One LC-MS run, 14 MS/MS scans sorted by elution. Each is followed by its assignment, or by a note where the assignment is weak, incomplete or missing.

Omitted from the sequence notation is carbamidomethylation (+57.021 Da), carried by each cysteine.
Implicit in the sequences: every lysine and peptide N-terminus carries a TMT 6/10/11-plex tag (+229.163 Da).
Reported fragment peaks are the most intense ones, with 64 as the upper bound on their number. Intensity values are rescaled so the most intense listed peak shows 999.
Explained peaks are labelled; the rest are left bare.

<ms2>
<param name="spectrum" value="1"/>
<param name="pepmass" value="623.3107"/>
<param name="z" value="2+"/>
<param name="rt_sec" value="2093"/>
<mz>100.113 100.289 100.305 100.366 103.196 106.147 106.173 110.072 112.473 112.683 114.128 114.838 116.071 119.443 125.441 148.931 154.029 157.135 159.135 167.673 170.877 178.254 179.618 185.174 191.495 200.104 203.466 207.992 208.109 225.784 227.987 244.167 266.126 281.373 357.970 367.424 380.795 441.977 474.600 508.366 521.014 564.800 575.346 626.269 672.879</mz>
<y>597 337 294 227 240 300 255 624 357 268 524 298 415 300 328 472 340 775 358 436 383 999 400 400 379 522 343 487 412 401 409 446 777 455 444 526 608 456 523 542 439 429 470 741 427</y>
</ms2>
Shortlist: no reliable match

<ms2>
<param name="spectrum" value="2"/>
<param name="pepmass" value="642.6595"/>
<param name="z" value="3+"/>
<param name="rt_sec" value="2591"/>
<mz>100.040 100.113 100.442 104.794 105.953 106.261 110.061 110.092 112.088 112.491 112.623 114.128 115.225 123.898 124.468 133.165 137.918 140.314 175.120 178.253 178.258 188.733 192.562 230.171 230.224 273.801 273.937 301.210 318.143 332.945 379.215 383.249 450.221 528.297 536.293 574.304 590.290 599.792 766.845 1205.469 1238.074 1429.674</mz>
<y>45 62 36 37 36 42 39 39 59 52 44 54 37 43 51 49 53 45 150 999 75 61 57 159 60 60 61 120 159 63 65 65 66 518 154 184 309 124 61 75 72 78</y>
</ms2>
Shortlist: unidentified

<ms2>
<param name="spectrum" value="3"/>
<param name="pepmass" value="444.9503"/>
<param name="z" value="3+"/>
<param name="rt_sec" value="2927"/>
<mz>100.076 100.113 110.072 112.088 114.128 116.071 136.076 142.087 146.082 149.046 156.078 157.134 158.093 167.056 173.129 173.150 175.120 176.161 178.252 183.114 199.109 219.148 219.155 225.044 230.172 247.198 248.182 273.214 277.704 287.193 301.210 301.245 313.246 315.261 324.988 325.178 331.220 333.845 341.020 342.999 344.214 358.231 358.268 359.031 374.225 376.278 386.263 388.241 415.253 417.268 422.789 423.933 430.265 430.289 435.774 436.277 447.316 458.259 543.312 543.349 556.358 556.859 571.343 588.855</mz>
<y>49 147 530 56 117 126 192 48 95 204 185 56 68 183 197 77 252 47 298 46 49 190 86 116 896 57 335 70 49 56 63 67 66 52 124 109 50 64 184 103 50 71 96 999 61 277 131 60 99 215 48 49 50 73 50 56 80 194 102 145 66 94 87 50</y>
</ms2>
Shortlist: unknown

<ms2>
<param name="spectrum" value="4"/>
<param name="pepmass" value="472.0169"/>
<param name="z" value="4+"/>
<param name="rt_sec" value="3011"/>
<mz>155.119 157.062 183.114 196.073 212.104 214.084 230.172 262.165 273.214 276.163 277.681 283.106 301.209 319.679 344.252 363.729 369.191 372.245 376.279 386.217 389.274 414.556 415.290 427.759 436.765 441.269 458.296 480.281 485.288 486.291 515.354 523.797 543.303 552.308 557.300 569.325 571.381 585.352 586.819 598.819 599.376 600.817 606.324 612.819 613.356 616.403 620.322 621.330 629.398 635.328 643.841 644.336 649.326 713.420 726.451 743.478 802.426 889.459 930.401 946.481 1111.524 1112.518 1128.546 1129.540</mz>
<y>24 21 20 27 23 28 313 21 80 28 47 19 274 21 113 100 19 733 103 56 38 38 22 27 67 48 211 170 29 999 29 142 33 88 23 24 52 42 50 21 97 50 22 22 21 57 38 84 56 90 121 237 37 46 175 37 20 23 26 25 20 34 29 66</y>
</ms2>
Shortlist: unassigned

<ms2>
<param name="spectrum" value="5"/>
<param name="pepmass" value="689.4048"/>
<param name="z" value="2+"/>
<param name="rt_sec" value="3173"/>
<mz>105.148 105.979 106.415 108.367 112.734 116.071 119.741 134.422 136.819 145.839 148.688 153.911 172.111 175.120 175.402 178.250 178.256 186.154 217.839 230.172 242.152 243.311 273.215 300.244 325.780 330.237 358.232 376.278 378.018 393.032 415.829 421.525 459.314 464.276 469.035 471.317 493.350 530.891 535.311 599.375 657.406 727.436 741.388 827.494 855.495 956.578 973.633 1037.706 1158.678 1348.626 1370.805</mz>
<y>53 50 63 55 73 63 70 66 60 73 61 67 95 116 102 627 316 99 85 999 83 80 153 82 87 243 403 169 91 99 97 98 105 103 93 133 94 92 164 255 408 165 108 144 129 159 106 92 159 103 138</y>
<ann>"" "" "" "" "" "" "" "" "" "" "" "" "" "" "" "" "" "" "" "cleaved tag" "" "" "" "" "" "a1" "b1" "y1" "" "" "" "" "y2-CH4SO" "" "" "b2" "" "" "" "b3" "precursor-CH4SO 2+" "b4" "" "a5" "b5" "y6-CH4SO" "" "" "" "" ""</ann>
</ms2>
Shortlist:
  QLQQQM[Oxidation]K (prob. 0.85)
Mods: oxidation on M6
Mass error: +7.2 ppm
Explained intensity: 43%

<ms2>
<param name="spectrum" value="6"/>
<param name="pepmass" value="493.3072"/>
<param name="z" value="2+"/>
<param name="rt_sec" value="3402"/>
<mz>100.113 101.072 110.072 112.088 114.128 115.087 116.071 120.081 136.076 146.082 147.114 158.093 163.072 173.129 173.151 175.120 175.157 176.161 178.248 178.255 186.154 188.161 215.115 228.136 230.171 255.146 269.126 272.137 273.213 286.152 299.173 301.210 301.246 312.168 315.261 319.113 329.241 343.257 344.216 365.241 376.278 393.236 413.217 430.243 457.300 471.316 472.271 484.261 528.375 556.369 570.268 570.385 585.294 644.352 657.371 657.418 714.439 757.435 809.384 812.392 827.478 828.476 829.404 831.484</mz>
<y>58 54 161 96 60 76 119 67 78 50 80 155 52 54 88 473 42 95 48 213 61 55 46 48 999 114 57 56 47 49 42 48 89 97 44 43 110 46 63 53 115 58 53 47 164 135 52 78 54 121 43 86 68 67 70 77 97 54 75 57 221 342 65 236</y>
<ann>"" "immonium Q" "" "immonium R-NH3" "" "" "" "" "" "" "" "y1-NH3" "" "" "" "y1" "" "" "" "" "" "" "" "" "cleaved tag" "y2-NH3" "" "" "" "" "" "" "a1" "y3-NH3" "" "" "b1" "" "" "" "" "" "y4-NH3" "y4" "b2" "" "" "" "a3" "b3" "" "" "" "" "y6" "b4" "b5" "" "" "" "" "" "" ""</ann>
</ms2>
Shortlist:
  VQVTGPR (prob. 0.80)

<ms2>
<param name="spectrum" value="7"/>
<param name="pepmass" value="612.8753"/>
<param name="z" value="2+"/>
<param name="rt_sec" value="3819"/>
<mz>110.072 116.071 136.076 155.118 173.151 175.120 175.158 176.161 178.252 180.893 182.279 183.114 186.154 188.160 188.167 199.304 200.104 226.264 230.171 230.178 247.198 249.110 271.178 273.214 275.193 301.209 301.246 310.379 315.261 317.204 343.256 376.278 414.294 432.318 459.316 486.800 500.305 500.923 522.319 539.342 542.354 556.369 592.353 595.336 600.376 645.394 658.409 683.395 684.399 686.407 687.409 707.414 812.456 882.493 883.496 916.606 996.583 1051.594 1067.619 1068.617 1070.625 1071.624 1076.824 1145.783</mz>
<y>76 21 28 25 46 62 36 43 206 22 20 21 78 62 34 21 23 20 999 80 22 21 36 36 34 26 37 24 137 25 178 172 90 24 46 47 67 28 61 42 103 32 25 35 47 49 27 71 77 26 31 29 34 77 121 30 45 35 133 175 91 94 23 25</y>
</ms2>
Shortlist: unknown

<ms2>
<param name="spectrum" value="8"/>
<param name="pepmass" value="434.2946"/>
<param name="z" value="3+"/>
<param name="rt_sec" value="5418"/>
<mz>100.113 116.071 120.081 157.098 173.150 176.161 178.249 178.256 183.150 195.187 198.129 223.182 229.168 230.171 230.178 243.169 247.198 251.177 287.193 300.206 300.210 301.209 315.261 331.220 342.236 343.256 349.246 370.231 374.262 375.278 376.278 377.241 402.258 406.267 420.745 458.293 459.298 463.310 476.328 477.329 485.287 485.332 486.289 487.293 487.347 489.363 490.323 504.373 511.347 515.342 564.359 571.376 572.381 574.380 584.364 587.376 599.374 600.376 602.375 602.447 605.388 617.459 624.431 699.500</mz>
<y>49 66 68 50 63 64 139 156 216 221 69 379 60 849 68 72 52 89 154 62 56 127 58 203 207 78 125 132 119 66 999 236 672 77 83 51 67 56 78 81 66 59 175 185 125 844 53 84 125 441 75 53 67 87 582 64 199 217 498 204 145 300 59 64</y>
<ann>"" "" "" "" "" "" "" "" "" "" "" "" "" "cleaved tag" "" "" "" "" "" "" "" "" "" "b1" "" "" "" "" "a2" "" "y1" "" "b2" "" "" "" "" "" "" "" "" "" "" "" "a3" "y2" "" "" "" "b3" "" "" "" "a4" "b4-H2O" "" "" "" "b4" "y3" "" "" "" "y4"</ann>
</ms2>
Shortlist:
  TAISPLLK (prob. 0.50)
  TAISPLIK (prob. 0.50)
The sequence fits with Ile and with Leu.

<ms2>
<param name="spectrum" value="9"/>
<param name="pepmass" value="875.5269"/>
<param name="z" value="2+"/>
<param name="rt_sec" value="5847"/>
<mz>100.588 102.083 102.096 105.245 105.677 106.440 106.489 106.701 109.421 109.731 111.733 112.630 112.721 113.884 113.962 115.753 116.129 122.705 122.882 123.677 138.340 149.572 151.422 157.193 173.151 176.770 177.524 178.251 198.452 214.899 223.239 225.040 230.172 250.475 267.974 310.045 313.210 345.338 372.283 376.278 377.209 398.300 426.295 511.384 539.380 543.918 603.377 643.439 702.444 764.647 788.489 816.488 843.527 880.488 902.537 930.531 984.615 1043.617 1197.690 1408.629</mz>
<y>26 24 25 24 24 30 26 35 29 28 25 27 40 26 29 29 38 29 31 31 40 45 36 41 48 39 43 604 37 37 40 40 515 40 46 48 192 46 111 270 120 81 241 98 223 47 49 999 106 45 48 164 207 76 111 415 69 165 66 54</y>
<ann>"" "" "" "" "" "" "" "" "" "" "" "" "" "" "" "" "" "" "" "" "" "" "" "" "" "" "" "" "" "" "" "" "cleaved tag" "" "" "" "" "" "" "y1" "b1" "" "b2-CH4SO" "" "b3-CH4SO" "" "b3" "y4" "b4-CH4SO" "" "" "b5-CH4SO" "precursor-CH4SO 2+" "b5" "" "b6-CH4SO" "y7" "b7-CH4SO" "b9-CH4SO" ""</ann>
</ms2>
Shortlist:
  M[Oxidation]IIYNNIPGLK (prob. 0.55)

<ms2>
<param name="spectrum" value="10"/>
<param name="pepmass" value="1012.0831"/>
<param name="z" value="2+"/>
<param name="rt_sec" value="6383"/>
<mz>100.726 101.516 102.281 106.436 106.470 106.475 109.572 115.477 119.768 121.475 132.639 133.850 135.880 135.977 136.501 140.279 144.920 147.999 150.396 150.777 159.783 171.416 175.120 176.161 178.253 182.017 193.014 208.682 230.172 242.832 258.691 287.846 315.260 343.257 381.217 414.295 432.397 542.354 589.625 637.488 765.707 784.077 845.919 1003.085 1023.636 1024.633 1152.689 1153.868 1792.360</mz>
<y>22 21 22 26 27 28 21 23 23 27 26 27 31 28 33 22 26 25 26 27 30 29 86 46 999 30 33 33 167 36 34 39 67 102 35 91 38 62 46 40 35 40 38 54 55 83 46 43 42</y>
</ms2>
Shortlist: unassigned

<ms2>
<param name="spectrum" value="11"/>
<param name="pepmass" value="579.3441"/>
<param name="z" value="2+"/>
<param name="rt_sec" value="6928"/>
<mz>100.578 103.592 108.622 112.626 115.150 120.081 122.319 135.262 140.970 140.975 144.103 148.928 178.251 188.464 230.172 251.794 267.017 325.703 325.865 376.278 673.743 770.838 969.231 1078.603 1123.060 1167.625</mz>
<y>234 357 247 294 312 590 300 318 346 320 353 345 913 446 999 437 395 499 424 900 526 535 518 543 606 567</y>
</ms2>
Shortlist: unknown

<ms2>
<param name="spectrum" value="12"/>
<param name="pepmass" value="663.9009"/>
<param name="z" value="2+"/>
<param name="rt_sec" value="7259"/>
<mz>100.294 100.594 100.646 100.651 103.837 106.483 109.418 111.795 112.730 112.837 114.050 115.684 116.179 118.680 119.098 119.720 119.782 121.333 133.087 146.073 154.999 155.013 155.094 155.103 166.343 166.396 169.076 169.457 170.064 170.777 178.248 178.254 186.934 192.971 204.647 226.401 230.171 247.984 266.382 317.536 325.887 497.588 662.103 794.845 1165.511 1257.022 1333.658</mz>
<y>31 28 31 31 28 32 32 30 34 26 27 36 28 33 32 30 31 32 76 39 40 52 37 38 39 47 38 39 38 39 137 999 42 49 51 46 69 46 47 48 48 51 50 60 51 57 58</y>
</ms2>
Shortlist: unidentified

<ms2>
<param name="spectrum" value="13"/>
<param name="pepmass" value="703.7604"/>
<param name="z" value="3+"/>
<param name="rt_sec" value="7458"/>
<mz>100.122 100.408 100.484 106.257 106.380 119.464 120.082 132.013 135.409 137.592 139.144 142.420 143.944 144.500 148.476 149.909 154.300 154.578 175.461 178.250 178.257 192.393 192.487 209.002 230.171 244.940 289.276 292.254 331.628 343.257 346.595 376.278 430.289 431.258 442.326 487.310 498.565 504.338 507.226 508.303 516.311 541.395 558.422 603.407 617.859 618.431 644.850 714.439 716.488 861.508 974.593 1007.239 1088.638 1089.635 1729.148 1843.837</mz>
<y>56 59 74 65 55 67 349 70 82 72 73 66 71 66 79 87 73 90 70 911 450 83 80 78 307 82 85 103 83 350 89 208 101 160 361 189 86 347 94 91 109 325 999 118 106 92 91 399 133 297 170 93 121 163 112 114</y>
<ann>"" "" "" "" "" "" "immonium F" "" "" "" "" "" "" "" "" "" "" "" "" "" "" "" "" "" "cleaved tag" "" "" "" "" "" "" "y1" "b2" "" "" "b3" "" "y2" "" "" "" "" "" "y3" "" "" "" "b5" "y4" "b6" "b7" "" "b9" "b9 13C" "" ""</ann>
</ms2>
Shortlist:
  TVGINFLGGFSALVQK (prob. 0.99)
Mods: only the fixed ones
Mass error: +9.2 ppm
Explained intensity: 31%

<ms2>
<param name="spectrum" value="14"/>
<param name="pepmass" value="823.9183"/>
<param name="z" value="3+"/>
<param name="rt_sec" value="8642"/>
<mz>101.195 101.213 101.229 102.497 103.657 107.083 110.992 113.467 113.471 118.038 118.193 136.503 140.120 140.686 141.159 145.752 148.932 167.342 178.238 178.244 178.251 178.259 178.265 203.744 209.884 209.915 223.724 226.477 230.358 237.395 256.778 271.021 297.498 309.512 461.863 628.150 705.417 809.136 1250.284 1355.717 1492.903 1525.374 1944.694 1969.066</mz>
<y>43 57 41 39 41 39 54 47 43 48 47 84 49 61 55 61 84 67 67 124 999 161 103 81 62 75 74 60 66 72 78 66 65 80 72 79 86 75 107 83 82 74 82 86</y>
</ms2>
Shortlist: none found

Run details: The sample comes from Desulfitobacterium hafniense DCB-2. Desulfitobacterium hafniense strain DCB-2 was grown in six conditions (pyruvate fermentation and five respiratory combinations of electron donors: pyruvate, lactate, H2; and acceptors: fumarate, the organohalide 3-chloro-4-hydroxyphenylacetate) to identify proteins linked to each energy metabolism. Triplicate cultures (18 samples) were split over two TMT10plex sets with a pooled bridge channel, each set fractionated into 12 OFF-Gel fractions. Conditions of this sample: strain: DCB-2; material: cells; extract: OFF-Gel peptide fraction; fraction: 12. Digestion: trypsin. The spectra come from Orbitrap Fusion Lumos, and fragmentation was by HCD.